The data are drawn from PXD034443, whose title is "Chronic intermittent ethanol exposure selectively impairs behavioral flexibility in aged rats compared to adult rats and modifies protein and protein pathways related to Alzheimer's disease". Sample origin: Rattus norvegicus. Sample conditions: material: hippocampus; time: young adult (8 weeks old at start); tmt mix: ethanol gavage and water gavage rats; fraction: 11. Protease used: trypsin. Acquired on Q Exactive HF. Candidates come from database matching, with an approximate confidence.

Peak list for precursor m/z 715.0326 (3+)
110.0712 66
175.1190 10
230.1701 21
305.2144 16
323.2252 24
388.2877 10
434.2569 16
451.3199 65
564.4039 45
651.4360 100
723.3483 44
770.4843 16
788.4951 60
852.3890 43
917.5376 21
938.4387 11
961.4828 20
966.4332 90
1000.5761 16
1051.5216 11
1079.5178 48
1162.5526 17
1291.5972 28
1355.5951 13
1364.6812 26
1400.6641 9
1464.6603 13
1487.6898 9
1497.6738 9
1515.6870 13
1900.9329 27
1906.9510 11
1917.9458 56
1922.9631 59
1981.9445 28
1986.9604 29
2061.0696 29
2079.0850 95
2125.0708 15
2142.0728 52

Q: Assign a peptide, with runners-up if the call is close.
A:
  [TMTpro]-ESSDENLM[Oxidation]EHSLK[TMTpro] (confidence 0.99)

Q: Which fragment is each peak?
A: 451.3199 [y1], 564.4039 [y2], 651.4360 [y3], 788.4951 [y4], 917.5376 [y5], 434.2569 [b1], 723.3483 [b4], 852.3890 [b5], 966.4332 [b6], 1079.5178 [b7], 1355.5951 [b9], 770.4843 [y4-18], 1000.5761 [y6-64], 1162.5526 [b8-64], 1291.5972 [b9-64], 1515.6870 [b11-64], 938.4387 [a6], 1051.5216 [a7], 110.0712 [H immonium], 305.2144 [whole tag]

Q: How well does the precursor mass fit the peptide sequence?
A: Using the theoretical m/z of 715.0326, one obtains an error of 0.0 ppm.

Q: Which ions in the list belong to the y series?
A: y1, y2, y3, y4 and y5.

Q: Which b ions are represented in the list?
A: b1, b4, b5, b6, b7 and b9.